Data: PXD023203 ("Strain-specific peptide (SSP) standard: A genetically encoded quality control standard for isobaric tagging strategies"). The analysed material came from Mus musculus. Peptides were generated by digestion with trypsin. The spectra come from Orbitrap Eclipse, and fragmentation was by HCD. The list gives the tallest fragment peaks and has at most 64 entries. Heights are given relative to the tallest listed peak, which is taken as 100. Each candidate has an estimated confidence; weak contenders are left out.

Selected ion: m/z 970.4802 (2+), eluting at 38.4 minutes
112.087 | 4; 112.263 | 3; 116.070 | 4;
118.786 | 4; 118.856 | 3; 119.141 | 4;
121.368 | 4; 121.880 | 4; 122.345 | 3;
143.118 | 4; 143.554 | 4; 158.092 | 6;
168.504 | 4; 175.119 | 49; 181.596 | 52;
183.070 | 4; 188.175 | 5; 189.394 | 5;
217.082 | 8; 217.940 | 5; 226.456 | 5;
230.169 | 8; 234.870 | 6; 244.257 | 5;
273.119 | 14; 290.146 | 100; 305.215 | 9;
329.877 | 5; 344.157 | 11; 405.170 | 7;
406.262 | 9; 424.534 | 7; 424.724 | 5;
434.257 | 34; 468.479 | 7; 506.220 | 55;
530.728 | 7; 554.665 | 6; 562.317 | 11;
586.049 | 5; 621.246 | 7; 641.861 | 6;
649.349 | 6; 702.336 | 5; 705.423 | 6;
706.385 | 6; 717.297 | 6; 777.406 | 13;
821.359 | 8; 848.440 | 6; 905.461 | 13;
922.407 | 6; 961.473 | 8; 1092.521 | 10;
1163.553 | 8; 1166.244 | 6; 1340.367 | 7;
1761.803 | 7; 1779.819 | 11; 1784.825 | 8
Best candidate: [TMTpro]-EQSQAGLTSLDTDDR [99%]
Mass error: +0.2 ppm | Matched intensity: 63%
Peak identities:
112.087 → immonium R-NH3
158.092 → y(1)-NH3+
175.119 → y(1)+
217.082 → internal-DT
273.119 → y(2)-NH3+
290.146 → y(2)+
305.215 → cleaved tag
344.157 → internal-QSQ
405.170 → y(3)+
406.262 → a(1)+
434.257 → b(1)+
506.220 → y(4)+
562.317 → b(2)+
621.246 → y(5)+
649.349 → b(3)+
717.297 → y(6)-NH3+
777.406 → b(4)+
821.359 → y(7)+
848.440 → b(5)+
905.461 → b(6)+
922.407 → y(8)+
961.473 → p-H2O++
1092.521 → y(10)+
1163.553 → y(11)+